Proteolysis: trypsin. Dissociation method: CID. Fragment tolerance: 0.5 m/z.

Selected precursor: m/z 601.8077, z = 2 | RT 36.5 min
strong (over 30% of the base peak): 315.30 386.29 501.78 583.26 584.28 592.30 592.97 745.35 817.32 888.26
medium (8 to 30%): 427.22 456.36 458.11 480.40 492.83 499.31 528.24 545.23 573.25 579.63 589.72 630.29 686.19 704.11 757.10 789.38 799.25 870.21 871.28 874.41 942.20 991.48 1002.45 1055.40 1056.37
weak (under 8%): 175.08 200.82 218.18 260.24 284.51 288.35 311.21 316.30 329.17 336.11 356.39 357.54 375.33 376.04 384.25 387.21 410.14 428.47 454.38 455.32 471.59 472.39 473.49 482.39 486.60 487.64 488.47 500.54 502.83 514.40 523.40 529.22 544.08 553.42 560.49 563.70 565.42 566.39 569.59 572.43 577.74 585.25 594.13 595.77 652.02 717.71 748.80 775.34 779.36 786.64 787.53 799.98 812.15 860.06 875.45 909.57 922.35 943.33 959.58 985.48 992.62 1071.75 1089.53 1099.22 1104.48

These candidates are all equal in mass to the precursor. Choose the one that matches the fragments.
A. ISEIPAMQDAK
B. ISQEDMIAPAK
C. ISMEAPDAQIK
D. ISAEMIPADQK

Answer: B
Matches (b and y ions) = 10 for A, 20 for B, 10 for C and 7 for D.

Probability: 0.99
Assignments: 218.18: y2+, 311.21: b3-H2O+, 315.30: y3+, 329.17: b3+, 386.29: y4+, 387.21: y4+ isotope, 458.11: b4+, 492.83: y9-H2O++, 499.31: y5+, 501.78: y9++, 545.23: y10++ or a5+, 573.25: b5+, 592.97: precursor-H2O++, 630.29: y6+, 686.19: b6-H2O+, 704.11: b6+, 745.35: y7+, 789.38: a7+, 799.25: b7-H2O+, 817.32: b7+, 874.41: y8+, 875.45: y8+ isotope, 888.26: b8+, 1002.45: y9+, 1089.53: y10+